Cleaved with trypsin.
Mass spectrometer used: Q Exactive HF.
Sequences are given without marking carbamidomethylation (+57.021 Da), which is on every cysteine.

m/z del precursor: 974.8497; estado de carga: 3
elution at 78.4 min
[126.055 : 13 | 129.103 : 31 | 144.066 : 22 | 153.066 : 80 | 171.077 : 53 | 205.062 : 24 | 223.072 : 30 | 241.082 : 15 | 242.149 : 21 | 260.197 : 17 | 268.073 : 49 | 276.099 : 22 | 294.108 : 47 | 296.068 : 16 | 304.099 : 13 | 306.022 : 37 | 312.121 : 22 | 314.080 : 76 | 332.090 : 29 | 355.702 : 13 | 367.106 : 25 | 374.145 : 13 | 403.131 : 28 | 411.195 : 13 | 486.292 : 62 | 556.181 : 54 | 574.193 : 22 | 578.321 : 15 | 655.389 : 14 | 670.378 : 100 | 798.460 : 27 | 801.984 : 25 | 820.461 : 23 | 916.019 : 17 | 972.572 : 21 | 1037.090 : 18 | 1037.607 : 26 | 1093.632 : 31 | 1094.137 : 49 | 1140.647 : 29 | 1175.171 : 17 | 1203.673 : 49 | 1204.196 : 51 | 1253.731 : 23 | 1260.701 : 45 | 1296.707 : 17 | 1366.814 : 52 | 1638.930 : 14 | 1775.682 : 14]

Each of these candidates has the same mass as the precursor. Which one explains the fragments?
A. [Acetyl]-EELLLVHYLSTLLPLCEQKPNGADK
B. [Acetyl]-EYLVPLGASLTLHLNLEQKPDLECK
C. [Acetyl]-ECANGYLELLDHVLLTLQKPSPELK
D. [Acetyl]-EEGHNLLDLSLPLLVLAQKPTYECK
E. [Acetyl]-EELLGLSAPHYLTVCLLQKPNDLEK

Final answer: C, [Acetyl]-ECANGYLELLDHVLLTLQKPSPELK.

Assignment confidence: 85%
Peak identities:
129.103: y1-H2O
144.066: a1
242.149: internal LQ
260.197: y2
304.099: a2
314.080: b2-H2O
332.090: b2
403.131: b3
486.292: y4
556.181: b5-H2O
574.193: b5
670.378: y6
798.460: y7
801.984: y14^2
972.572: y17^2
1037.090: y18^2
1093.632: y19^2
1094.137: y19^2 M+1
1140.647: y10
1175.171: y20^2
1203.673: y21^2
1253.731: y11
1260.701: y22^2
1366.814: y12